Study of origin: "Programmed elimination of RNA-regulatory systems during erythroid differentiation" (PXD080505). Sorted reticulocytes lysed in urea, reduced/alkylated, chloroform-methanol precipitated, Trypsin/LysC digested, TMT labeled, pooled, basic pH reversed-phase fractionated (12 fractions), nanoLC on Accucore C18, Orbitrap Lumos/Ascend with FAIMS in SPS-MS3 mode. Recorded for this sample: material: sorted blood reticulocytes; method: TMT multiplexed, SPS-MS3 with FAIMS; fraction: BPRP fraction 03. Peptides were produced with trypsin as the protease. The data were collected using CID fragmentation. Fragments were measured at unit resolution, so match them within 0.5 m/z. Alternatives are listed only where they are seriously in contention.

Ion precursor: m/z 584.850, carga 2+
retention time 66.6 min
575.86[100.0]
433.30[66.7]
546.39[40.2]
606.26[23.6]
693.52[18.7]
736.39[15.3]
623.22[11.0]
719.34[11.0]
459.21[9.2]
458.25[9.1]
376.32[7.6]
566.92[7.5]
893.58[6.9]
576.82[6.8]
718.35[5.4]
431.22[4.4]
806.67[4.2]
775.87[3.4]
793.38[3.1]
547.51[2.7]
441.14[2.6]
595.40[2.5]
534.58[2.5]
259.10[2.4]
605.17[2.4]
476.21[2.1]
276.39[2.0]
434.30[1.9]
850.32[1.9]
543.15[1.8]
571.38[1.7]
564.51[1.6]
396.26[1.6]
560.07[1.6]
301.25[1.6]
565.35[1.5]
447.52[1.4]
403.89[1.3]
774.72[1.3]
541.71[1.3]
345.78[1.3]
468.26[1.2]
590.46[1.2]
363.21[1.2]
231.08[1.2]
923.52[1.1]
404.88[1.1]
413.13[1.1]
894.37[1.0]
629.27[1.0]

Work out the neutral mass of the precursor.
1167.685 Da. Working: subtract the proton mass 1.00728 from the m/z, then multiply by 2.

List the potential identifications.
QFSLFLGK[TMT6plex] [99%]

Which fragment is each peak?
376.32	y1
433.30	y2
546.39	y3
693.52	y4
806.67	y5
893.58	y6
476.21	b4
623.22	b5
736.39	b6
793.38	b7
259.10	b2-NH3
458.25	b4-H2O
459.21	b4-NH3
605.17	b5-H2O
606.26	b5-NH3
718.35	b6-H2O
719.34	b6-NH3
595.40	a5
575.86	precursor-H2O++
434.30	y2 isotope
547.51	y3 isotope